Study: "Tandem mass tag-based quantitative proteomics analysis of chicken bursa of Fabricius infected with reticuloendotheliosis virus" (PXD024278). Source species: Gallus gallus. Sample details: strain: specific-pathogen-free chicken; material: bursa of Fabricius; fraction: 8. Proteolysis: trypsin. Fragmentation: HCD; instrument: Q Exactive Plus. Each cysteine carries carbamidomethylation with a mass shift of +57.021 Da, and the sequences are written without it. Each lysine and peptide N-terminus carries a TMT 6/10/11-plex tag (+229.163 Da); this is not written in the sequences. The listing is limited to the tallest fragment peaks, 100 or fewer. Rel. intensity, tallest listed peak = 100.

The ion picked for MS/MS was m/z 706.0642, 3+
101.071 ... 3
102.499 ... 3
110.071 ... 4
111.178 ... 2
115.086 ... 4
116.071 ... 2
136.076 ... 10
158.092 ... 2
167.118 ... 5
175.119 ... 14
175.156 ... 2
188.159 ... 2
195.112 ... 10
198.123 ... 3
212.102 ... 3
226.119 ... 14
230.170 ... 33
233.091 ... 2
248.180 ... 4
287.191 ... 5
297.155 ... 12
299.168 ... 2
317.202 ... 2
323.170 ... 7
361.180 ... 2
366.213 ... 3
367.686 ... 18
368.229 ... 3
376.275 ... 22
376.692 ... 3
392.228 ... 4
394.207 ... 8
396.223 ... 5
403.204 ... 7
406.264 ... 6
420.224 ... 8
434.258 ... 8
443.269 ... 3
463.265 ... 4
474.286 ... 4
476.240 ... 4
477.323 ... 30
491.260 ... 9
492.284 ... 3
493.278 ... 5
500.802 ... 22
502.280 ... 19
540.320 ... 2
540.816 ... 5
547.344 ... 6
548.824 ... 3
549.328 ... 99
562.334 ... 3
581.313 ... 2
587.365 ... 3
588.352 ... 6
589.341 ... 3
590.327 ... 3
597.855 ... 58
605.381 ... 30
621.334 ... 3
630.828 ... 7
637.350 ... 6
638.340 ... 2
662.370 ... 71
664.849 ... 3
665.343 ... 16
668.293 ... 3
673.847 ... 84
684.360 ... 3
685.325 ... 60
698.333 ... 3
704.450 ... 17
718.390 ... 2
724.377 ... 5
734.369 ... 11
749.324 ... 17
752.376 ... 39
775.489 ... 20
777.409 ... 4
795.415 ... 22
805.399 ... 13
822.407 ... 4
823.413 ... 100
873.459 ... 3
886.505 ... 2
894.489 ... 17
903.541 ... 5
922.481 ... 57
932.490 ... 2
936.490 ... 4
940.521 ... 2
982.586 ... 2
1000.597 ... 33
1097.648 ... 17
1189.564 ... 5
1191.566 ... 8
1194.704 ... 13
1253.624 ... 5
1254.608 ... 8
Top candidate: SGQYSAVPPPQAVQTK
ID confidence: confident, 99%
Formula: C89[13C]8H156N22[15N]2O28
Mass error: -1.1 ppm
Cleavages seen: 14 of 15
Organism: Gallus gallus
Precursor neutral mass: 2115.171 Da
Residues whose order the peaks leave open: G2-Q3
Marked peaks: y1 = 376.275; y2 = 477.323; y3 = 605.381; y4 = 704.450; y5 = 775.489; y6 = 903.541; y7 = 1000.597; y7^2 = 500.802; y8 = 1097.648; y8^2 = 549.328; y9 = 1194.704; y9^2 = 597.855; b1 = 317.202; b3 = 502.280; b4 = 665.343; b5 = 752.376; b6 = 823.413; b7 = 922.481; y3-H2O = 587.365; y3-NH3 = 588.352; y6-H2O^2 = 443.269; y7-H2O = 982.586; y7-NH3^2 = 492.284; y8-H2O^2 = 540.320; y8-NH3^2 = 540.816; y9-NH3^2 = 589.341; b5-H2O = 734.369; b6-H2O = 805.399; a3 = 474.286; a4 = 637.350; a5 = 724.377; a6 = 795.415; a7 = 894.489; int. PP-CO = 167.118; int. PP = 195.112; int. PQ-CO = 198.123; int. PQ = 226.119; int. PQA = 297.155; int. PPQ = 323.170; int. PPQA = 394.207; int. PQAV = 396.223; int. PPPQ = 420.224; int. PPPQA = 491.260; int. PPQAV = 493.278; int. PPPQAV = 590.327; int. PPQAVQ = 621.334; Imm-Q = 101.071; Imm-Y = 136.076; intact tag = 230.170